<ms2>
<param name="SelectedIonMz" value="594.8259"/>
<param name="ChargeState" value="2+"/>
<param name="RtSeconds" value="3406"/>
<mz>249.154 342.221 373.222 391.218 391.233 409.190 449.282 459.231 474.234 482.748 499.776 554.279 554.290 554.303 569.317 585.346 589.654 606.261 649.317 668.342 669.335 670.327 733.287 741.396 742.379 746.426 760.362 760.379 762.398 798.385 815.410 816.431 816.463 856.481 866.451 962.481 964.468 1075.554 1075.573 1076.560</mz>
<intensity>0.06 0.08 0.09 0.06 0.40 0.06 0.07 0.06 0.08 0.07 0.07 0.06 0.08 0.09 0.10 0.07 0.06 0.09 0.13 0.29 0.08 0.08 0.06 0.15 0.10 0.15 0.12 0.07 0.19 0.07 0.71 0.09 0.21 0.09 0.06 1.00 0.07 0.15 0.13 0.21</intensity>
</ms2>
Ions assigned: 391.233: y3, 554.303: y4, 668.342: y5, 815.410: y6, 962.481: y7, 1075.554: y8, 373.222: y3-H2O, 798.385: y6-NH3, 409.190: internal-FFN
Peptide: ILFFNYPFK
Chance of being right: 99%
Alternative assignments: none
Modifications: none | Formula: C63H85N11O12 | Calculated monoisotopic mass: 1187.6379 Da | Precursor mass error: -0.6 ppm | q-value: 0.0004 | From protein: Carboxypeptidase Q (D1632_09880, A0A3M7LAV1) | Species: Chryseobacterium nematophagum | Measured neutral mass: 1187.637 Da

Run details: The sample derives from Chryseobacterium nematophagum. The sample: material: culture supernatant (secreted proteins); time: overnight culture; extract: TCA precipitation. Protease for the digest: trypsin. Instrument | timsTOF HT.